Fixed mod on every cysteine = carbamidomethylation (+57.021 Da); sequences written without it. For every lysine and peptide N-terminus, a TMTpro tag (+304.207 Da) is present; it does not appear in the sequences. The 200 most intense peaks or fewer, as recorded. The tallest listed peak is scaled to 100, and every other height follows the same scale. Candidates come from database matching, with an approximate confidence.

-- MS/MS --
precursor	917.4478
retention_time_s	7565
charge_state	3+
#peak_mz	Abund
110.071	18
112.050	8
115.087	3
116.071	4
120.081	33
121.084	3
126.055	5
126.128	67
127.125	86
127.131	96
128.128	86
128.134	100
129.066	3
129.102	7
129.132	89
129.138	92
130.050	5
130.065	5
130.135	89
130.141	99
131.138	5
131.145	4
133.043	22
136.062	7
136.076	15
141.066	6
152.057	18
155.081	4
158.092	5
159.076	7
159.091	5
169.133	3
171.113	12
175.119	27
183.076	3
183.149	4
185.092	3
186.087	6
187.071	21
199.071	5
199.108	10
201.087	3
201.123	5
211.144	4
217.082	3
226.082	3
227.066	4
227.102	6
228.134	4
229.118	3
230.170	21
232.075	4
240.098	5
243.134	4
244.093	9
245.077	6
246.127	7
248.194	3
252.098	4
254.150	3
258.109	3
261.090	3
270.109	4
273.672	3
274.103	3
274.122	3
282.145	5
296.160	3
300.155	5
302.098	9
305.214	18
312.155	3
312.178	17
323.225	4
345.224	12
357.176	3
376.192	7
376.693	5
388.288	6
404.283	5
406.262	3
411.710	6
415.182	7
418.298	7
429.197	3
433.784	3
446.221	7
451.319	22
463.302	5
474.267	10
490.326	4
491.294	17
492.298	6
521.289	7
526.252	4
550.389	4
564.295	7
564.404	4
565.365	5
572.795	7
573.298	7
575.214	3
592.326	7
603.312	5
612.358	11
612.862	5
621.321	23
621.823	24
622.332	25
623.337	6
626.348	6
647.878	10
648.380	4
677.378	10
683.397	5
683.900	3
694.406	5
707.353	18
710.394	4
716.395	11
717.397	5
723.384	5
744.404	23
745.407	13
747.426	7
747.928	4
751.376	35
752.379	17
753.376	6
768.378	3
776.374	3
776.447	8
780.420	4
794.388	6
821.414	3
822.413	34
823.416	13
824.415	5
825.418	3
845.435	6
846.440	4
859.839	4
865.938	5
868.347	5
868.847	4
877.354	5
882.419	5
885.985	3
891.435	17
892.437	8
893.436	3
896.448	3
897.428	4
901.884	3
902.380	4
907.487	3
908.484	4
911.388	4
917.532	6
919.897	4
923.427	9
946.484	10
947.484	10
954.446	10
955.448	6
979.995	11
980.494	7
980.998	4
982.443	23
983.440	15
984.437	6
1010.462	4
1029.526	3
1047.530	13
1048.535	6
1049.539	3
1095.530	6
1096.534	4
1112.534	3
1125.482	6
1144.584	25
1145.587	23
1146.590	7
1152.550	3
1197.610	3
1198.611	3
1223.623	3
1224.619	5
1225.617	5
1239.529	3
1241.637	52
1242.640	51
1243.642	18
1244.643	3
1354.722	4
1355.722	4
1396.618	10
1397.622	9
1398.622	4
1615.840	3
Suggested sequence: WMEACLGEDLPPTTELEEGLR (99%)
Modified residues: only the fixed ones
Formula: C113[13C]7H189N27[15N]2O40S2
Calculated mass: 2749.3264 Da
Intensity explained: 67%
Cleavages seen: 18 of 20
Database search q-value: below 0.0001
Residues whose order the peaks leave open: E8-D9, G19-L20
Labelled peaks:
- tag reporter, 128.134
- tag reporter, 130.141
- tag reporter, 127.131
- tag reporter, 129.138
- tag reporter, 129.132
- tag reporter, 130.135
- tag reporter, 128.128
- tag reporter, 127.125
- tag reporter, 126.128
- y11, 1241.637
- y11 13C, 1242.640
- b3, 751.376
- b4, 822.413
- y1, 175.119
- y10, 1144.584
- b2, 622.332
- y11^2 13C, 621.823
- y11^2, 621.321
- y10 13C, 1145.587
- b5, 982.443
- imm(C(cam)), 133.043
- y11 13C2, 1243.642
- tag ion, 305.214
- b1, 491.294
- b3 13C, 752.379
- b5 13C, 983.440
- b4 13C, 823.416
- y9, 1047.530
- y3, 345.224
- y6, 716.395
- y8 13C, 947.484
- b9, 1396.618
- y4, 474.267
- a5, 954.446
- y8, 946.484
- b9 13C, 1397.622
- internal-GED, 302.098
- internal-LGED, 415.182
- y10 13C2, 1146.590
- y10^2, 572.795
- y10^2 13C, 573.298
- y9 13C, 1048.535
- b1 13C, 492.298
- y7, 845.435
- b6, 1095.530
- a5 13C, 955.448
- b3 13C2, 753.376
- b2 13C, 623.337
- b5 13C2, 984.437
- y6 13C, 717.397
- y5, 603.312
- internal-LGE, 300.155
- y11-17, 1224.619
- imm(W), 159.091
- a1, 463.302
- y1-17, 158.092
- y11-17 13C, 1225.617
- tag reporter, 131.138
- a3, 723.384
- internal-LGE-18, 282.145
- b4 13C2, 824.415
- internal-PPTTE, 526.252
- b6 13C, 1096.534
- y7 13C, 846.440
- b9 13C2, 1398.622
- y12, 1354.722
- tag reporter, 131.145
- y12 13C, 1355.722
- y9-18, 1029.526
- b7, 1152.550
- y11-18, 1223.623
- internal-PPT, 296.160
- internal-PTTE, 429.197
- y9 13C2, 1049.539
- b4 13C3, 825.418
- y11 13C3, 1244.643

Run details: Biological source: Homo sapiens. enzyme=trypsin. Instrument used: Orbitrap Exploris 480. Fragmentation used: HCD.